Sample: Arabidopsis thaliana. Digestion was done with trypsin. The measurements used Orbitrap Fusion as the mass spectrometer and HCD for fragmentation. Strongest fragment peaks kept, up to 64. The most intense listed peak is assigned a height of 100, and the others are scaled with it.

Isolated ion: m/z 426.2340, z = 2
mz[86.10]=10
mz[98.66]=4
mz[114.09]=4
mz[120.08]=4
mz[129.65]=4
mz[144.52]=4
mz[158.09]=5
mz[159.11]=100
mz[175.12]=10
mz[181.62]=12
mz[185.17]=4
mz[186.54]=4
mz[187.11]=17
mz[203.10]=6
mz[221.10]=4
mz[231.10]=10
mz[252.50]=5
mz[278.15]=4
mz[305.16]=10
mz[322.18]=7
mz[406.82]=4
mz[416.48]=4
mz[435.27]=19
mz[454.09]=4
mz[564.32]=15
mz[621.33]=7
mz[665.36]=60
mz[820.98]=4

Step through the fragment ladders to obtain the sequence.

A neutral mass of 850.453 Da follows from the precursor at m/z 426.2340 with charge 2+.

y series, read from the C-terminus, starting from water plus a proton (19.018):
y1 175.12: +156.10 = R
y2 322.18: +147.06 = F
y3 435.27: +113.09 = L/I
y4 564.32: +129.05 = E
y5 665.36: +101.04 = T
From: last y ion; to: whole peptide (MH+); difference: 186.10 = a gap that may be S + V (this step gives no order)

These steps get as far as {186.10}TELFR, leaving the gaps open. I and L are not distinguished.

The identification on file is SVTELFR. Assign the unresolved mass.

Gap 186.10 -> SV (186.100)
Whole peptide: calculated 850.455 Da, measured 850.453.

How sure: 99%
Marked peaks: {"imm(L/I)": 86.10, "imm(F)": 120.08, "y1-17": 158.09, "a2": 159.11, "y1": 175.12, "b2": 187.11, "internal-TE-28": 203.10, "internal-TE": 231.10, "y2-17": 305.16, "y2": 322.18, "y3": 435.27, "y4": 564.32, "y5": 665.36}